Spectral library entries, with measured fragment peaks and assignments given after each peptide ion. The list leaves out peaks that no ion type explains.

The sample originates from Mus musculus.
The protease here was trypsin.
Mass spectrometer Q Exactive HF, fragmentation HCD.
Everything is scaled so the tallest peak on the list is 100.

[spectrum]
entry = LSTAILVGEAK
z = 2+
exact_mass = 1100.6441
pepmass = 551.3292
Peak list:
129.102: 100 <y1-H2O>; 130.086: 17 <y1-NH3>; 147.113: 35 <y1>;
173.128: 35 <a2>; 201.123: 33 <b2>; 218.150: 40 <y2>;
270.182: 20 <internal LVG>; 284.162: 24 <b3-H2O>; 404.214: 44 <y4>;
503.283: 43 <y5>; 616.366: 53 <y6>; 729.451: 32 <y7>;
800.486: 21 <y8>
Reliability: secure, 99%

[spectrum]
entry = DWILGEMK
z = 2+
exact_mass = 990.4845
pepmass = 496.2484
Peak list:
129.102: 39 <y1-H2O>; 130.087: 12 <y1-NH3>; 147.113: 21 <y1>;
159.092: 13 <immonium W>; 171.113: 8 <internal LG>; 199.181: 12 <internal IL-CO>;
227.176: 14 <internal IL>; 274.118: 100 <a2>; 278.153: 44 <y2>;
284.103: 32 <b2-H2O>; 284.197: 6 <internal ILG>; 300.155: 23 <internal LGE>;
302.113: 65 <b2>; 389.185: 8 <y3-H2O>; 413.239: 7 <internal ILGE>;
464.217: 32 <y4>; 577.301: 40 <y5>; 690.382: 43 <y6>
Reliability: secure, 99%